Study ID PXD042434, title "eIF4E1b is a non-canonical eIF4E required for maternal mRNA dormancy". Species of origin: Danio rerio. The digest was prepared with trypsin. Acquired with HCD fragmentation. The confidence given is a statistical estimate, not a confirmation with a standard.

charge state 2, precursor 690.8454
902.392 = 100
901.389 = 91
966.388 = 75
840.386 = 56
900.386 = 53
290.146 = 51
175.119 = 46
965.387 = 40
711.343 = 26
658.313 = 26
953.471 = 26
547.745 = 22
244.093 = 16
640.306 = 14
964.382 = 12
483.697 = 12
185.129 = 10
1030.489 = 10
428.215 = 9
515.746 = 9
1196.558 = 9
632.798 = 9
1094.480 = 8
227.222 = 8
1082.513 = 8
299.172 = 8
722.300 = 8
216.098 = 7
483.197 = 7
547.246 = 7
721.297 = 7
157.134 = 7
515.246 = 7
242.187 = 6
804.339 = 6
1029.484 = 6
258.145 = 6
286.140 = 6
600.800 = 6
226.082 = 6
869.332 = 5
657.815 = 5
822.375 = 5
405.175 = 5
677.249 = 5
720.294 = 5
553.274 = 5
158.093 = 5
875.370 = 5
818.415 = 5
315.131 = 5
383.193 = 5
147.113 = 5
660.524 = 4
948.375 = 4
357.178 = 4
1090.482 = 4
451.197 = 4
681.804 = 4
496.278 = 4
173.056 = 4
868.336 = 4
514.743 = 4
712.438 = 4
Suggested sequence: LANEIEASSQYR (99%)
Formula: C58H93N17O22; Calculated mass: 1379.6681 Da; Precursor error: +5.9 ppm; Cleavages seen: 8 of 11; Protein match: Ataxin 2-like (atxn2l, F1QA42); Residues: 248-259; Protein's organism: Danio rerio; Stretches of unproven order: L1-A2, S9-Y11
Peak annotations: 157.134 is a2; 158.093 is y1-NH3; 175.119 is y1; 185.129 is b2; 299.172 is b3; 315.131 is int. ANE; 357.178 is int. NEI; 428.215 is b4; 553.274 is y4; 640.306 is y5; 711.343 is y6; 822.375 is y7-H2O; 840.386 is y7; 953.471 is y8; 1082.513 is y9; 1196.558 is y10
Probably mixed in: DGIKPM[Oxidation]WEDDR [z=2] - 173.056 is b2; 286.140 is b3; 290.146 is y2; 405.175 is y3; 720.294 is y5; 964.382 is y7